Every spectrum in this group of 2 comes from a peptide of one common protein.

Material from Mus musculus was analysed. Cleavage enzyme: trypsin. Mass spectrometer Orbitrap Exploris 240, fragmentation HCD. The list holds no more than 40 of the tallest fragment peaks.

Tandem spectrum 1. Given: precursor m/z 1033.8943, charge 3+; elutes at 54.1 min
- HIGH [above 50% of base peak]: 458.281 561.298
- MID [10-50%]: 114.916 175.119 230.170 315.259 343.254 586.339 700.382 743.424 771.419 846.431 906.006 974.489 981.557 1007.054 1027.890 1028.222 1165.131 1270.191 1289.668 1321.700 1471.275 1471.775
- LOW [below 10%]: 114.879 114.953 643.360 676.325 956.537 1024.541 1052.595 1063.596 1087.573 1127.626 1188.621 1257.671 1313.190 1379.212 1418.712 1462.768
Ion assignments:
* 175.119 = y1
* 230.170 = intact tag
* 315.259 = a1
* 343.254 = b1
* 458.281 = b2
* 561.298 = y5
* 586.339 = b3
* 643.360 = b4
* 676.325 = y6
* 700.382 = b5
* 743.424 = a6
* 771.419 = b6
* 846.431 = y8
* 906.006 = b14²⁺
* 956.537 = b15²⁺
* 974.489 = y9
* 981.557 = b8
* 1007.054 = b16²⁺
* 1024.541 = y17²⁺
* 1027.890 = parent-H2O³⁺
* 1028.222 = parent-NH3³⁺
* 1052.595 = b9
* 1063.596 = b17²⁺
* 1087.573 = y10
* 1127.626 = b18²⁺
* 1165.131 = y20²⁺
* 1188.621 = y11
* 1257.671 = y23²⁺
* 1270.191 = b21²⁺
* 1289.668 = y12
* 1313.190 = y24-NH3²⁺
* 1321.700 = y24²⁺
* 1379.212 = y25²⁺
* 1418.712 = y13
Call: [TMT6plex]-LDQGGAPLAGTNK[TMT6plex]ETTIQGLDGLSER (99%)

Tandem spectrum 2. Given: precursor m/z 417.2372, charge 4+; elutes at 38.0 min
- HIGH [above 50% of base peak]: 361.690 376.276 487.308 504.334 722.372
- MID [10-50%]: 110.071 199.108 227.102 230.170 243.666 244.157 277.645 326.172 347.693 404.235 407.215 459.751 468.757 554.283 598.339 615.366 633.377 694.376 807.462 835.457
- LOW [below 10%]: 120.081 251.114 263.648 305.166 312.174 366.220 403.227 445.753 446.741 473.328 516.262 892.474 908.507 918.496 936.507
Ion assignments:
* 110.071 = imm H
* 120.081 = imm F
* 199.108 = int TP
* 227.102 = int PE
* 230.170 = intact tag
* 244.157 = y2-NH3²⁺
* 251.114 = b2
* 277.645 = b4²⁺
* 326.172 = b5²⁺
* 361.690 = b6²⁺
* 376.276 = y1
* 407.215 = b3
* 459.751 = b8-H2O²⁺
* 468.757 = b8²⁺
* 487.308 = y2-NH3
* 504.334 = y2
* 554.283 = b4
* 615.366 = y3-H2O
* 633.377 = y3
* 694.376 = a6
* 722.372 = b6
* 807.462 = a7
* 835.457 = b7
* 908.507 = a8
* 918.496 = b8-H2O
* 936.507 = b8
Call: [Acetyl]-AHRFPALTPEQK[TMT6plex] (99%)

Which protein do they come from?
Fructose-bisphosphate aldolase B (Aldob, Q91Y97).

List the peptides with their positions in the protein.
AHRFPALTPEQK (2-13), LDQGGAPLAGTNKETTIQGLDGLSER (109-134).

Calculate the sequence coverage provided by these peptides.
The peptides cover 38 of the 364 residues, i.e. 10%.